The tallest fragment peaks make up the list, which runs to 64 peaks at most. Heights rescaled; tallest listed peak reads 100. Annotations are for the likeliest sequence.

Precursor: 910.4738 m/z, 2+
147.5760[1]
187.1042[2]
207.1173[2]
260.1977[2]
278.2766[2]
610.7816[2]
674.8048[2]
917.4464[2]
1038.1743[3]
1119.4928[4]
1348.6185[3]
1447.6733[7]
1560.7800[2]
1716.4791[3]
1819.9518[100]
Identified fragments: 1819.9518: p, 1447.6733: b(13), 1119.4928: b(10), 1348.6185: b(12), 610.7816: b(11)^2+, 1560.7800: b(14), 917.4464: b(8), 260.1977: y(2), 674.8048: b(12)^2+
Best candidate: RLSNTSEESDTQVIIK
Posterior probability: 90%
Theoretical neutral mass: 1818.9323 Da
Backbone bonds with an ion: 6 of 15
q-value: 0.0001
Taxon: Trichoplusia ni
Precursor neutral mass: 1818.933 Da
Stretches of unproven order: R1-E8, S9-D10, I15-K16

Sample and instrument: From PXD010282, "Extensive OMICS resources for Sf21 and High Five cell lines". Organisms in this study: Spodoptera frugiperda and Trichoplusia ni. Sample conditions: strain: High Five; material: cells; extract: tryptic peptides, high pH reversed-phase prefractionated; method: MaxQuant Andromeda peak list, HCD FTMS. The peptides result from digestion with trypsin. Multiply charged fragments may be listed at their singly charged m/z, since the data were charge-deconvoluted.